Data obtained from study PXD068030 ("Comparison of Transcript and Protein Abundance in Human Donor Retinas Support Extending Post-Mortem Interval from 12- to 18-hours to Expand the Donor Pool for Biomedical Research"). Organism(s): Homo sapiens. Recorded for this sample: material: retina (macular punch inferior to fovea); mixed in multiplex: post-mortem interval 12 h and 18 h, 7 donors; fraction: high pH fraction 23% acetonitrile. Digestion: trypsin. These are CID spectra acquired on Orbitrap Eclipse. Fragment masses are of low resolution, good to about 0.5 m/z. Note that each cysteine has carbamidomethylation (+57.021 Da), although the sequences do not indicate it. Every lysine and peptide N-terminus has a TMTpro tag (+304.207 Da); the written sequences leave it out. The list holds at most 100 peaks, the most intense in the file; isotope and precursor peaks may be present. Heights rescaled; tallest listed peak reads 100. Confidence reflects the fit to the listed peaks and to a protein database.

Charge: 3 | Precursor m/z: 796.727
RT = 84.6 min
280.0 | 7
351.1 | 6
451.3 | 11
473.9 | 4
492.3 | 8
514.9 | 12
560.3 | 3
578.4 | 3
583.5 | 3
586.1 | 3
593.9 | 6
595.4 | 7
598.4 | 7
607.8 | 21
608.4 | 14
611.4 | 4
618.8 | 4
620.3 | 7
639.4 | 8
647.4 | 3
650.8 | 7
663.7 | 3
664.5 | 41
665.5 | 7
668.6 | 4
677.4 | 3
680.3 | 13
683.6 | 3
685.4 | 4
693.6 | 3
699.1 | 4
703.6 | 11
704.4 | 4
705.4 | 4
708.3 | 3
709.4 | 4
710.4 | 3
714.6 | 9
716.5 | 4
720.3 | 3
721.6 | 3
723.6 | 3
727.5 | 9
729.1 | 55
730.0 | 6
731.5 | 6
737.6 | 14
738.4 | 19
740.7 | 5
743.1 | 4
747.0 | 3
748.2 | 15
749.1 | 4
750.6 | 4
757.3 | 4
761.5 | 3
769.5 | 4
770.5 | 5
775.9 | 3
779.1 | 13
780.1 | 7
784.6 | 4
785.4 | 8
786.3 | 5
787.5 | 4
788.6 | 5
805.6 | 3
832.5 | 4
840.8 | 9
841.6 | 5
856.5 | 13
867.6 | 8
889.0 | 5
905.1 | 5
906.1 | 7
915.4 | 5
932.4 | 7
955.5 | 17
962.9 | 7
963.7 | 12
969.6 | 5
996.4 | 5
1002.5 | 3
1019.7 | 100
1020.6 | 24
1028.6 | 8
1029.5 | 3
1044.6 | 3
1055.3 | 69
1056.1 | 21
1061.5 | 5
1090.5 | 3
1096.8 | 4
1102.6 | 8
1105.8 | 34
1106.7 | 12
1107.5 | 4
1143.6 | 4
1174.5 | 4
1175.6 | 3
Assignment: NIDHMLWLEQPENIATC
Certainty: confident
Alternatives: none
Modifications: only the fixed ones
Explained intensity: 41%
Bond coverage: 9 of 16
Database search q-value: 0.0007
Protein match: Putative peptidyl-tRNA hydrolase PTRHD1 (PTRHD1, Q6GMV3)
Residues: 102-118
Neutral mass: 2387.159 Da
Cleavage: one end was not made by the enzyme
Stretches of unproven order: N1-D3, H4-M5, Q10-I14
Matched peaks: y2 at 280.0, y3 at 351.1, y8 at 932.4, y9 at 1061.5, y10 at 1174.5, b3 at 647.4, b5 at 915.4, b6 at 1028.6, b6²⁺ at 514.9, b7²⁺ at 607.8, b8²⁺ at 664.5, b9²⁺ at 729.1, b14²⁺ at 1019.7, b15²⁺ at 1055.3, b16²⁺ at 1105.8, b6 M+1 at 1029.5, y10 M+1 at 1175.6